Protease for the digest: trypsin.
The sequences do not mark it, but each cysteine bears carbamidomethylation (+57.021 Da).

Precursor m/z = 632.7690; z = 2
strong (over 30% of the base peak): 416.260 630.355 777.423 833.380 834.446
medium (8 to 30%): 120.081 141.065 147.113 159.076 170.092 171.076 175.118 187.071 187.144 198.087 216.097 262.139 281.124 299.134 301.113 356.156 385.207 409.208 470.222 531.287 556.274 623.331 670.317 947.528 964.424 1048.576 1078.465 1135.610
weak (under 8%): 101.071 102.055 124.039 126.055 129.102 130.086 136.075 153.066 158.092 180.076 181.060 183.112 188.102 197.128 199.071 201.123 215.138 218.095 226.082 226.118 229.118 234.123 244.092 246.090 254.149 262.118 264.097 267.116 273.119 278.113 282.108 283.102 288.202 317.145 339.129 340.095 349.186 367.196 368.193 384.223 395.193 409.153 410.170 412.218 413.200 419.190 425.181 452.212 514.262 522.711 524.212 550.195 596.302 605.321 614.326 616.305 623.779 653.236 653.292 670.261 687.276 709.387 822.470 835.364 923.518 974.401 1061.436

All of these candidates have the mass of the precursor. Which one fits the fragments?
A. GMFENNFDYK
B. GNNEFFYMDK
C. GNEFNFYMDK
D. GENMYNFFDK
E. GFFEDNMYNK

Answer: D
The number of matched b and y ions is 1 for A, 2 for B, 4 for C, 10 for D and 1 for E.

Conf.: 99%
Matched peaks:
833.380 y6
159.076 a2
187.071 b2
670.317 y5
409.208 y3
301.113 b3
262.139 y2
556.274 y4
120.081 immonium F
964.424 y7
1078.465 y8
147.113 y1
136.075 immonium Y
129.102 y1-H2O
425.181 internal YNF
130.086 y1-NH3
409.153 internal NMY
1061.436 y8-NH3
653.292 y5-NH3
102.055 immonium E
410.170 internal FFD
283.102 b3-H2O
273.119 a3
524.212 internal NFFD
Probably mixed in: QSTLGFVDQLR [z=2] - y1 175.118, b2 216.097, y2 288.202, b3 317.145, y3 416.260, y4 531.287, y5 630.355, y6 777.423, y7 834.446, y8 947.528, y9 1048.576, y10 1135.610